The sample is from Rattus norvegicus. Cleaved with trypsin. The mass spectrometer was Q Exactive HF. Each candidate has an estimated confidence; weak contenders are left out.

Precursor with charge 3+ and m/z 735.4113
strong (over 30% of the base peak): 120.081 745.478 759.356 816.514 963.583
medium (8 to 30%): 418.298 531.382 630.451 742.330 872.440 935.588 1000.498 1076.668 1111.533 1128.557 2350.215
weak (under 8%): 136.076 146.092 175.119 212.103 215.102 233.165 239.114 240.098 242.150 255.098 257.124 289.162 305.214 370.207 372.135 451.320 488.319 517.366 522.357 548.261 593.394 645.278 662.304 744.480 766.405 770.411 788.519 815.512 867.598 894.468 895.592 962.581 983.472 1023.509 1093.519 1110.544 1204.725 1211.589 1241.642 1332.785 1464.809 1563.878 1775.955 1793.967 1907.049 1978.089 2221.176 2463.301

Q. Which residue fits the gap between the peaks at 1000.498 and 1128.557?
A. The distance between the peaks is 128.059, which fits the residue mass of glutamine (Q), 128.059.

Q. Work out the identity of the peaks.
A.
ion	m/z
y6	759.356
b5	816.514
b6	963.583
immonium F	120.081
b4	745.478
y7	872.440
y8	1000.498
b3	630.451
b2	531.382
y9	1128.557
b7	1076.668
b1	418.298
y6-NH3	742.330
y9-NH3	1111.533
a6	935.588
LQ internal	242.150
y1	175.119
y8-NH3	983.472
y5	662.304
QQ internal	257.124
PNC[+57.0215] internal	372.135
y10	1241.642
VD internal	215.102
b8	1204.725
y4	548.261
b9	1332.785
y2	289.162
LQQ internal	370.207
PN internal	212.103
y5-NH3	645.278
cleaved tag	305.214
a5	788.519

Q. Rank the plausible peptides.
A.
1. [+304.2071]-LIVDAFLQQLPNC[+57.0215]VNR 99%